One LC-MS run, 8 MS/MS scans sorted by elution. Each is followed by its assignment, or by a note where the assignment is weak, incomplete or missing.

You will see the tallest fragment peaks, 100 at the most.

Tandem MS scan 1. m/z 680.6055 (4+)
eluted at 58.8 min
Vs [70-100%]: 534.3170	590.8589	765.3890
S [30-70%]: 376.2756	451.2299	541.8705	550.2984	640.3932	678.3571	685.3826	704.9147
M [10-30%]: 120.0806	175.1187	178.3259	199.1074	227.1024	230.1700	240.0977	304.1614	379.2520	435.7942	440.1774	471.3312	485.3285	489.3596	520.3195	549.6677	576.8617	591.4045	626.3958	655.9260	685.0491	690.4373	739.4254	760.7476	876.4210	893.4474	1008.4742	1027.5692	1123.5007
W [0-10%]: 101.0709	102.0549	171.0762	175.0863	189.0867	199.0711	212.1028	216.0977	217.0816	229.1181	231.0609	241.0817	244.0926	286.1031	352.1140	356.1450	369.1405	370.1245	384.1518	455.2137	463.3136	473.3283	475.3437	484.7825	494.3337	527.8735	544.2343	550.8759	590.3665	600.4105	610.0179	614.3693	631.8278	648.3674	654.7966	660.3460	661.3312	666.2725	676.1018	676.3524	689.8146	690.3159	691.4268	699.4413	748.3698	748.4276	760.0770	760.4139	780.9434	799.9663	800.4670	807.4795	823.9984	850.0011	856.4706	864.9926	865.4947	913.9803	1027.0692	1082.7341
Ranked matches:
1. (+229.16)-K(+229.16)TS(+79.97)LVIVESTDDQSQVFER - 70%
2. (+229.16)-K(+229.16)T(+79.97)SLVIVESTDDQSQVFER - 30%
The doubt is over which residue is modified.
Source protein: Ankyrin-2 (Ank2, Q8C8R3)
Residues: 3784-3802
Annotation, assuming the first: 101.0709 [imm. Q], 102.0549 [imm. E], 120.0806 [imm. F], 171.0762 [internal-ST-H2O], 175.1187 [y1], 189.0867 [internal-ST], 199.0711 [internal-ES-H2O], 216.0977 [internal-QS], 217.0816 [internal-ES], 229.1181 [internal-VE], 230.1700 [intact tag], 231.0609 [internal-DD], 244.0926 [internal-DQ], 304.1614 [y2], 379.2520 [b3-H3PO4^2], 435.7942 [b4-H3PO4^2], 451.2299 [y3], 484.7825 [b4^2], 485.3285 [b5-H3PO4^2], 534.3170 [b5^2], 541.8705 [b6-H3PO4^2], 550.2984 [y4], 590.8589 [b6^2], 591.4045 [b7-H3PO4^2], 640.3932 [b7^2], 655.9260 [b8-H3PO4^2], 660.3460 [y5-H2O], 661.3312 [y5-NH3], 676.1018 [parent-H2O^4], 676.3524 [parent-NH3^4], 678.3571 [y5], 699.4413 [b9-H3PO4^2], 704.9147 [b8^2], 739.4254 [b9-H2O^2], 748.3698 [y6-NH3], 748.4276 [b9^2], 765.3890 [y6], 807.4795 [b11-H3PO4^2], 856.4706 [b11^2], 864.9926 [b12-H3PO4^2], 865.4947 [b12-H3PO4^2 isotope], 876.4210 [y15^2], 893.4474 [y7], 913.9803 [b12^2], 1008.4742 [y8], 1082.7341 [b6-H3PO4], 1123.5007 [y9]

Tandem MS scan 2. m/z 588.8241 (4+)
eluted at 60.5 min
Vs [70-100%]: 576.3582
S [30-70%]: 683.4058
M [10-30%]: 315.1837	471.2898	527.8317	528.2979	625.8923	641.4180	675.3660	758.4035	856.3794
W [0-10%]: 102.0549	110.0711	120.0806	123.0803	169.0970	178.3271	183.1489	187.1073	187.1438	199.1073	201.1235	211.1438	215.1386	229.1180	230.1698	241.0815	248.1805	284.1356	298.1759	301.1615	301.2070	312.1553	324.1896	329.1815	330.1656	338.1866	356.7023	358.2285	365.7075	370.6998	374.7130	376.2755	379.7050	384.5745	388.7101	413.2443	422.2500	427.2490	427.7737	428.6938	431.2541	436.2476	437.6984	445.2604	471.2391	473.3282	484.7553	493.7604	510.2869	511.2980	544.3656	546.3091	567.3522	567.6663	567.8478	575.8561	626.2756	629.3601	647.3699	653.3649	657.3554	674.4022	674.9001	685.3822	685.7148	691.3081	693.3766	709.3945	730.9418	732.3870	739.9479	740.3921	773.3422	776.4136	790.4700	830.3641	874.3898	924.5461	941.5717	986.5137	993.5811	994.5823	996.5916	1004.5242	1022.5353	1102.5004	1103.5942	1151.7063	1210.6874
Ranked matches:
1. (+229.16)-AGST(+79.97)FTIDVPISGRPAPK(+229.16) - 65%
2. (+229.16)-AGS(+79.97)TFTIDVPISGRPAPK(+229.16) - 30%
The doubt is over which residue is modified.
Source protein: Titin (Ttn, A2ASS6)
Residues: 30450-30467
Annotation, assuming the first: 120.0806 [imm. F], 169.0970 [internal-PA], 183.1489 [internal-PI-CO], 187.1438 [internal-TI-CO], 201.1235 [internal-IS], 211.1438 [internal-PI], 215.1386 [internal-TI], 229.1180 [internal-ID], 230.1698 [intact tag], 298.1759 [internal-PIS], 301.1615 [internal-SGR], 301.2070 [b1], 312.1553 [internal-DVP], 330.1656 [internal-TID], 358.2285 [b2], 376.2755 [y1], 384.5745 [y9^3], 422.2500 [internal-RPAP], 427.2490 [b3-H2O], 427.7737 [y6^2], 445.2604 [b3], 471.2898 [y7^2], 473.3282 [y2], 511.2980 [internal-PISGR], 527.8317 [y8^2], 528.2979 [b4-H3PO4], 544.3656 [y3], 567.3522 [y9-H2O^2], 567.8478 [y9-NH3^2], 576.3582 [y9^2], 625.8923 [y10^2], 626.2756 [b4], 641.4180 [y4], 674.4022 [y11-H2O^2], 674.9001 [y11-H2O^2 isotope], 675.3660 [b5-H3PO4], 683.4058 [y11^2], 730.9418 [y12-H2O^2], 739.9479 [y12^2], 773.3422 [b5], 776.4136 [b6-H3PO4], 790.4700 [y13^2], 856.3794 [b6-H2O], 874.3898 [b6], 924.5461 [y7-NH3], 941.5717 [y7], 1004.5242 [b8-H3PO4], 1102.5004 [b8], 1103.5942 [b9-H3PO4], 1151.7063 [y9]

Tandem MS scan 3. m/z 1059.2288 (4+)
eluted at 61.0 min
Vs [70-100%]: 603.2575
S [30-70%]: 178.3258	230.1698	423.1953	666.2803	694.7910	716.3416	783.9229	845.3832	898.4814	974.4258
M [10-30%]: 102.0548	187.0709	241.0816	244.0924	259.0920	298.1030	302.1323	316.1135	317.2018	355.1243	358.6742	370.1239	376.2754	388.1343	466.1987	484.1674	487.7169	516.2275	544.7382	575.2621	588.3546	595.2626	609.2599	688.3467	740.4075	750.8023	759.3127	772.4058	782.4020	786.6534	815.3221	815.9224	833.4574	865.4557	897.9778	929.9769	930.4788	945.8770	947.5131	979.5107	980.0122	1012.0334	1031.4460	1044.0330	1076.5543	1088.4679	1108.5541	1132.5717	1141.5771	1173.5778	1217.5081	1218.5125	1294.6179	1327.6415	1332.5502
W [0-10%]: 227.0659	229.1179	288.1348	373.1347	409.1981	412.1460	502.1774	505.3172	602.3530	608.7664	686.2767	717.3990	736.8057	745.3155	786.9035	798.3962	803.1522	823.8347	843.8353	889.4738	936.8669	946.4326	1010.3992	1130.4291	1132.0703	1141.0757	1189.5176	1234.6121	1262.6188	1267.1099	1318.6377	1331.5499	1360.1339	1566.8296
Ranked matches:
1. (+229.16)-SC(+45.99)HLEEGGENGEEGGEEEEVEVSFEEK(+229.16)EM(+15.99)EK(+229.16) - 99%
Modifications: a TMT 6/10/11-plex tag on the N-terminus, methylthio (MMTS) blocking on C2, a TMT 6/10/11-plex tag on K27, oxidation on M29 and a TMT 6/10/11-plex tag on K31
Mass error: +1.3 ppm
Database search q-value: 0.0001
Source protein: Ryanodine receptor 1 (Ryr1, E9PZQ0)
Residues: 3733-3763
Annotation: 102.0548 [imm. E], 187.0709 [internal-EG], 229.1179 [internal-EV], 230.1698 [intact tag], 241.0816 [internal-EE-H2O], 244.0924 [internal-EN], 259.0920 [internal-EE], 298.1030 [internal-EEG-H2O], 302.1323 [b3^2], 316.1135 [internal-EEG], 317.2018 [b1], 358.6742 [b4^2], 370.1239 [internal-EEE-H2O], 373.1347 [internal-EEGG], 376.2754 [y1], 388.1343 [internal-EEE], 423.1953 [b5^2], 466.1987 [b2], 487.7169 [b6^2], 505.3172 [y2], 516.2275 [b7^2], 544.7382 [b8^2], 575.2621 [a3], 588.3546 [y3-CH4SO], 603.2575 [b3], 609.2599 [b9^2], 666.2803 [b10^2], 686.2767 [b11-NH3^2], 688.3467 [a4], 694.7910 [b11^2], 716.3416 [b4], 717.3990 [y4-CH4SO], 740.4075 [y8-CH4SO^2], 750.8023 [b12-NH3^2], 759.3127 [b12^2], 772.4058 [y8^2], 783.9229 [y9-CH4SO^2], 815.3221 [b13-NH3^2], 815.9224 [y9^2], 823.8347 [b13^2], 833.4574 [y10-CH4SO^2], 843.8353 [b14-NH3^2], 845.3832 [b5], 865.4557 [y10^2], 897.9778 [y11-CH4SO^2], 898.4814 [y11-CH4SO^2 isotope], 929.9769 [y11^2], 930.4788 [y11^2 isotope], 936.8669 [b16-NH3^2], 946.4326 [a6], 947.5131 [y12-CH4SO^2], 974.4258 [b6], 979.5107 [y12^2], 980.0122 [y12^2 isotope], 1012.0334 [y13-CH4SO^2], 1031.4460 [b7], 1044.0330 [y13^2], 1076.5543 [y14-CH4SO^2], 1088.4679 [b8], 1108.5541 [y14^2], 1130.4291 [b19-NH3^2], 1189.5176 [a9], 1217.5081 [b9], 1218.5125 [b9 isotope], 1262.6188 [y18-CH4SO^2], 1294.6179 [y18^2], 1331.5499 [b10], 1332.5502 [b10 isotope], 1566.8296 [y9-CH4SO]

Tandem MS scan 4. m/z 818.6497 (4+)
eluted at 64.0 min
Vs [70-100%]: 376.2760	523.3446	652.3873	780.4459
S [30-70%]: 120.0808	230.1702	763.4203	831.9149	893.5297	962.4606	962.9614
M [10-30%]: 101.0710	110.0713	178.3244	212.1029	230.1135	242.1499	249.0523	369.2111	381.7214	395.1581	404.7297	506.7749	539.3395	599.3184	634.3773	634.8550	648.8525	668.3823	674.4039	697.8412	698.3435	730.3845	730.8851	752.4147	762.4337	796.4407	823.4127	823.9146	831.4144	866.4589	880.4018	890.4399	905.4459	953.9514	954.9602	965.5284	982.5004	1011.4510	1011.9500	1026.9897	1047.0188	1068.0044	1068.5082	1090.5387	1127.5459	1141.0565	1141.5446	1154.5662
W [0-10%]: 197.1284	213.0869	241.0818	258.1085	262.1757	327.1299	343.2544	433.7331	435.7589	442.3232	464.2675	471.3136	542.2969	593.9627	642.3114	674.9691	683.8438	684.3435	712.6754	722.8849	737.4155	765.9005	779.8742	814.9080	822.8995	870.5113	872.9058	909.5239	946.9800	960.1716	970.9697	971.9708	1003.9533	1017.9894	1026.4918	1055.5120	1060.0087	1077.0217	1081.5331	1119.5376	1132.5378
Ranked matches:
1. (+229.16)-RRAGAEGSS(+79.97)NVFSMFDQTQIQEFK(+229.16) - 55%
2. (+229.16)-RRAGAEGS(+79.97)SNVFSMFDQTQIQEFK(+229.16) - 35%
The doubt is over which residue is modified.
Source protein: Myosin regulatory light chain 11 (Myl11, P97457)
Residues: 8-31
Annotation, assuming the first: 101.0710 [imm. Q], 120.0808 [imm. F], 212.1029 [internal-QT-H2O], 230.1135 [internal-QT], 230.1702 [intact tag], 242.1499 [internal-QI], 258.1085 [internal-QE], 262.1757 [y2^2], 376.2760 [y1], 381.7214 [y4-H2O^2], 435.7589 [b6^2], 464.2675 [b7^2], 523.3446 [y2], 542.2969 [b9-H3PO4^2], 599.3184 [b10-H3PO4^2], 634.3773 [y3-H2O], 648.8525 [b11-H3PO4^2], 652.3873 [y3], 697.8412 [b11^2], 698.3435 [b11^2 isotope], 762.4337 [y4-H2O], 763.4203 [y4-NH3], 765.9005 [b13-H3PO4^2], 780.4459 [y4], 870.5113 [b6], 893.5297 [y5], 909.5239 [b7-H2O], 953.9514 [b15^2], 1011.4510 [b16^2], 1011.9500 [b16^2 isotope], 1026.4918 [b17-H3PO4^2], 1077.0217 [b18-H3PO4^2], 1141.0565 [b19-H3PO4^2]

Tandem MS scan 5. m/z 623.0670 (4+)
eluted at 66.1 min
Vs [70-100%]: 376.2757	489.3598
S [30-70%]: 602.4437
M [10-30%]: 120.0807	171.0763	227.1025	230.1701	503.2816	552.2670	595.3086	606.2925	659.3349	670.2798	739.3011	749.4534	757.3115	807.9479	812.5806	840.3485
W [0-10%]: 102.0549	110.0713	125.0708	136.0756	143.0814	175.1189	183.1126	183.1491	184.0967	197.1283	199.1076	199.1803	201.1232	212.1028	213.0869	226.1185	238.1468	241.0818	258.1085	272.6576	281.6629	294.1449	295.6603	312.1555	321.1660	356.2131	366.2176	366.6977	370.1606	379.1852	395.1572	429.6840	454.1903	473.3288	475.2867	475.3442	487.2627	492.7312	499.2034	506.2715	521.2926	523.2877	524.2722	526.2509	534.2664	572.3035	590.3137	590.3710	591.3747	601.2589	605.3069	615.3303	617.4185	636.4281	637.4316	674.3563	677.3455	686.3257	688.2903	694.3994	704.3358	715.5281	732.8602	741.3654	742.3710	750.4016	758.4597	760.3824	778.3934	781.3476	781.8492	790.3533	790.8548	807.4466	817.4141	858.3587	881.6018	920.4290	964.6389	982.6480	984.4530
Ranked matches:
1. (+229.16)-GS(+79.97)FSSTPELGHTS(+79.97)PLLLK(+229.16) - 90%
2. (+229.16)-GS(+79.97)FSSTPELGHT(+79.97)SPLLLK(+229.16) - 5%
The doubt is over which residue is modified.
Modifications: a TMT 6/10/11-plex tag on the N-terminus, phosphorylation on S2, phosphorylation on S13 and a TMT 6/10/11-plex tag on K18
Mass error: -1.3 ppm
Source protein: Cardiomyopathy-associated protein 5 (Cmya5, E9QLJ0)
Residues: 1018-1035
Annotation, assuming the first: 102.0549 [imm. E], 110.0713 [imm. H], 120.0807 [imm. F], 199.1076 [internal-TP], 227.1025 [internal-PE], 230.1701 [intact tag], 356.2131 [b2-H3PO4], 376.2757 [y1], 454.1903 [b2], 489.3598 [y2], 503.2816 [b3-H3PO4], 534.2664 [internal-PELGH], 590.3137 [b4-H3PO4], 601.2589 [b3], 602.4437 [y3], 670.2798 [b4-H2O], 677.3455 [b5-H3PO4], 688.2903 [b4], 694.3994 [y10^2], 715.5281 [y4], 750.4016 [y11-NH3^2], 757.3115 [b5-H2O], 758.4597 [y12-H3PO4^2], 778.3934 [b6-H3PO4], 790.3533 [b13-H3PO4^2], 790.8548 [b13-H3PO4^2 isotope], 807.4466 [y12^2], 807.9479 [y12^2 isotope], 812.5806 [y5], 858.3587 [b6-H2O], 881.6018 [y6-H3PO4], 982.6480 [y7-H3PO4]

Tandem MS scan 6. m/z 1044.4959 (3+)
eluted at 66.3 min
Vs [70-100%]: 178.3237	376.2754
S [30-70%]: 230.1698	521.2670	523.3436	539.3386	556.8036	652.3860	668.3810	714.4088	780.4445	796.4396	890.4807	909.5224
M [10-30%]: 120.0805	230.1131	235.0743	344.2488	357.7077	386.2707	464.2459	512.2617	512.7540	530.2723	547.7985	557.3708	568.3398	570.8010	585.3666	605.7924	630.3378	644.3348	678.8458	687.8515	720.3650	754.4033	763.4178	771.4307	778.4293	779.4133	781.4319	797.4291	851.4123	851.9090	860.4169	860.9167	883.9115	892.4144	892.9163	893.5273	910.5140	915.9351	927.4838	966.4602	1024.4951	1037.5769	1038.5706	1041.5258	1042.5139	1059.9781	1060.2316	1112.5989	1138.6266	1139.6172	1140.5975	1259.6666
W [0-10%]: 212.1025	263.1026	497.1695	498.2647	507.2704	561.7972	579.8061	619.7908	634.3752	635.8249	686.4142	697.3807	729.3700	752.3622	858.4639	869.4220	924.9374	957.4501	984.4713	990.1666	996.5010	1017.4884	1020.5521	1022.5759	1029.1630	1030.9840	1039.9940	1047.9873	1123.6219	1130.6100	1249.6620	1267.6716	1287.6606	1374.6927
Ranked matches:
1. (+229.16)-RAGAEGSS(+79.97)NVFSM(+15.99)FDQTQIQEFK(+229.16) - 85%
Modifications: a TMT 6/10/11-plex tag on the N-terminus, phosphorylation on S8, oxidation on M13 and a TMT 6/10/11-plex tag on K23
Mass error: -5.7 ppm
Source protein: Myosin regulatory light chain 11 (Myl11, P97457)
Residues: 9-31
Annotation: 120.0805 [imm. F], 230.1698 [intact tag], 357.7077 [b5^2], 376.2754 [y1], 386.2707 [b1], 464.2459 [b8-H3PO4^2], 497.1695 [internal-SM(+15.99)FD], 521.2670 [b9-H3PO4^2], 523.3436 [y2], 557.3708 [a4], 568.3398 [b4-NH3], 570.8010 [b10-H3PO4^2], 585.3666 [b4], 619.7908 [b10^2], 634.3752 [y3-H2O], 644.3348 [b11-H3PO4^2], 652.3860 [y3], 686.4142 [a5], 687.8515 [b12-H3PO4^2], 697.3807 [b5-NH3], 714.4088 [b5], 754.4033 [b6-NH3], 763.4178 [y4-NH3], 771.4307 [b6], 780.4445 [y4], 858.4639 [b7], 892.4144 [b15-H3PO4^2], 892.9163 [b15-H3PO4^2 isotope], 893.5273 [y5], 927.4838 [b8-H3PO4], 1041.5258 [b9-H3PO4], 1140.5975 [b10-H3PO4], 1287.6606 [b11-H3PO4], 1374.6927 [b12-H3PO4]

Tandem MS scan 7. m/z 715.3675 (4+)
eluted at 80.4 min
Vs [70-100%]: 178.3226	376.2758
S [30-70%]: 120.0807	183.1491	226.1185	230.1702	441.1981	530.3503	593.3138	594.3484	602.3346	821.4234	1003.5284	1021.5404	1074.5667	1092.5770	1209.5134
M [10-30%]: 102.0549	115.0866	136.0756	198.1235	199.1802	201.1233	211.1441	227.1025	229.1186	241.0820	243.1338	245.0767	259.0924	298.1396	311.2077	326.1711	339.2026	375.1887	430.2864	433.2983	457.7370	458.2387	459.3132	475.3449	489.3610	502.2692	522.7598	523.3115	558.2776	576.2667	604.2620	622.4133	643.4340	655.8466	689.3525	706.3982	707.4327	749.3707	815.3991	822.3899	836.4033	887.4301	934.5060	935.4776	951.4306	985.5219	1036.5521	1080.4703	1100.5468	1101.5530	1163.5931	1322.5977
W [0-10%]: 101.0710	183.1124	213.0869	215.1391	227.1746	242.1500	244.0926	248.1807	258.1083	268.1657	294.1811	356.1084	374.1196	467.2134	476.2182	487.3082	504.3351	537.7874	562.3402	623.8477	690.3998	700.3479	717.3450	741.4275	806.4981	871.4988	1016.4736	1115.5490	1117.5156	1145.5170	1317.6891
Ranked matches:
1. (+229.16)-SLGDM(+15.99)SDEELLLPIDDYLAM(+15.99)K(+229.16) - 99%
Modifications: a TMT 6/10/11-plex tag on the N-terminus, oxidation on M5, oxidation on M20 and a TMT 6/10/11-plex tag on K21
Mass error: +0.9 ppm
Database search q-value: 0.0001
Source protein: Titin (Ttn, A2ASS6)
Residues: 33875-33895
Annotation: 102.0549 [imm. E], 136.0756 [imm. Y], 230.1702 [intact tag], 326.1711 [internal-PID], 356.1084 [internal-DEE-H2O], 374.1196 [internal-DEE], 376.2758 [y1], 430.2864 [b2], 441.1981 [internal-PIDD], 459.3132 [a3], 487.3082 [b3], 523.3115 [y2], 530.3503 [y3-CH4SO], 594.3484 [y3], 602.3346 [b4], 604.2620 [internal-PIDDY], 623.8477 [y9-CH4SO^2], 643.4340 [y4-CH4SO], 655.8466 [y9^2], 690.3998 [y4-NH3], 707.4327 [y4], 717.3450 [internal-PIDDYL], 749.3707 [b5], 806.4981 [y5-CH4SO], 836.4033 [b6], 887.4301 [b7-CH4SO], 951.4306 [b7], 985.5219 [y6], 1016.4736 [b8-CH4SO], 1036.5521 [y7-CH4SO], 1080.4703 [b8], 1100.5468 [y7], 1101.5530 [y7 isotope], 1145.5170 [b9-CH4SO], 1209.5134 [b9], 1322.5977 [b10]

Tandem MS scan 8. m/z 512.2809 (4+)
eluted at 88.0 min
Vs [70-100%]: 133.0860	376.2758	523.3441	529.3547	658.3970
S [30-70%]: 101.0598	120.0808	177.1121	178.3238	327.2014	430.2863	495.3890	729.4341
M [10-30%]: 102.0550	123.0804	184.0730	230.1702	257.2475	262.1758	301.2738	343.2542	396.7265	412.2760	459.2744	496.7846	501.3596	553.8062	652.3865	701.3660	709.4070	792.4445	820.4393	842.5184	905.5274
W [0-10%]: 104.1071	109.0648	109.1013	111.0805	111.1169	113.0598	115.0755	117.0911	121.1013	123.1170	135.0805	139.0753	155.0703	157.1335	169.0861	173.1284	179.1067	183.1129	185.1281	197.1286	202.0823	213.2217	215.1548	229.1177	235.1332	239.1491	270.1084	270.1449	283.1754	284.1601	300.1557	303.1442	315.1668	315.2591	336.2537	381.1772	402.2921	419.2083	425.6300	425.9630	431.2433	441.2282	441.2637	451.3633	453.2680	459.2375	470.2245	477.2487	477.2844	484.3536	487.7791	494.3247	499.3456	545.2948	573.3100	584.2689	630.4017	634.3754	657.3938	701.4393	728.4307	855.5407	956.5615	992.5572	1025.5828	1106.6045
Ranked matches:
1. (+229.16)-LSVEALNSLT(+79.97)GEFK(+229.16) - 98%
Modifications: a TMT 6/10/11-plex tag on the N-terminus, phosphorylation on T10 and a TMT 6/10/11-plex tag on K14
Mass error: +4.6 ppm
Source protein: Creatine kinase M-type (Ckm, P07310)
Residues: 157-170
Annotation: 102.0550 [imm. E], 120.0808 [imm. F], 157.1335 [internal-AL-CO], 184.0730 [internal-NS-H2O], 185.1281 [internal-AL], 202.0823 [internal-NS], 229.1177 [internal-VE], 230.1702 [intact tag], 262.1758 [y2^2], 300.1557 [internal-VEA], 315.1668 [internal-LNS], 315.2591 [a1], 343.2542 [b1], 376.2758 [y1], 396.7265 [y5-H3PO4^2], 402.2921 [a2], 412.2760 [b2-H2O], 430.2863 [b2], 453.2680 [y6-H3PO4^2], 487.7791 [parent-H3PO4^4], 496.7846 [y7-H3PO4^2], 501.3596 [a3], 523.3441 [y2], 529.3547 [b3], 553.8062 [y8-H3PO4^2], 630.4017 [a4], 634.3754 [y3-H2O], 652.3865 [y3], 658.3970 [b4], 701.4393 [a5], 709.4070 [y4], 729.4341 [b5], 792.4445 [y5-H3PO4], 842.5184 [b6], 905.5274 [y6-H3PO4], 956.5615 [b7], 992.5572 [y7-H3PO4], 1025.5828 [b8-H2O], 1106.6045 [y8-H3PO4]

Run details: This one is from Mus musculus. Conditions of this sample: strain: C57BL/6J; material: quadriceps muscle; extract: TiO2 phosphopeptide enrichment (acetyl-lysine flow-through); sex: male; mixed groups: young, aged, aged + Corylin, pooled reference. Protease for the digest: trypsin. Spectrometer: Orbitrap Fusion Lumos.